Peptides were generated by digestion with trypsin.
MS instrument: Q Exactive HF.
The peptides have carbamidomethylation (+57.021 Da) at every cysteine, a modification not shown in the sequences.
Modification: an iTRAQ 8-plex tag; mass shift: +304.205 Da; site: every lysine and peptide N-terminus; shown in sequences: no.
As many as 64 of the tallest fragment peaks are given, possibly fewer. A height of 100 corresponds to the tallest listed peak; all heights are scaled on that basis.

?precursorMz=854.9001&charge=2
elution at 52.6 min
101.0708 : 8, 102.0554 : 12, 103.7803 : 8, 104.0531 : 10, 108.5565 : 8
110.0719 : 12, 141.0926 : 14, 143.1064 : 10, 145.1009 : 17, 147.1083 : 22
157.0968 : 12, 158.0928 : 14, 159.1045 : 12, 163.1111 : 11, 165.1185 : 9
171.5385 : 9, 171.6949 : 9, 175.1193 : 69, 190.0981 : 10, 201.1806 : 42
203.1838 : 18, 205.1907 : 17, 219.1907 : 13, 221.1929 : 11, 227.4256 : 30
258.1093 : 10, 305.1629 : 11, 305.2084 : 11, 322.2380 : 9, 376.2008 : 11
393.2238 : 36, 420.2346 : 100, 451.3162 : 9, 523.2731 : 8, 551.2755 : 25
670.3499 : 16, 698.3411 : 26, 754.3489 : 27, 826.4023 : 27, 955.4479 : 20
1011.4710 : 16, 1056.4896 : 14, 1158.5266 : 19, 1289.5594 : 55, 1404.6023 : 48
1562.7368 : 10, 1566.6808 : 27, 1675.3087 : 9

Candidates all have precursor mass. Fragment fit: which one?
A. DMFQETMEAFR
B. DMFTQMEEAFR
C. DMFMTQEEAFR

Select A (DMFQETMEAFR). Matches among the b and y ions: 12 for A, 8 for B and 8 for C.

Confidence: 0.99
Identified fragments:
420.2346,b1+
175.1193,y1+
1289.5594,y10+
393.2238,y3+
754.3489,y6+
826.4023,b4+
698.3411,b3+
551.2755,b2+
955.4479,b5+
1158.5266,y9+
1011.4710,y8+
670.3499,a3+
158.0928,y1-NH3+
1056.4896,b6+
102.0554,Imm-E
305.1629,y2-NH3+
376.2008,y3-NH3+
305.2084,cleaved tag
104.0531,Imm-M
258.1093,internal QE
523.2731,a2+
101.0708,Imm-Q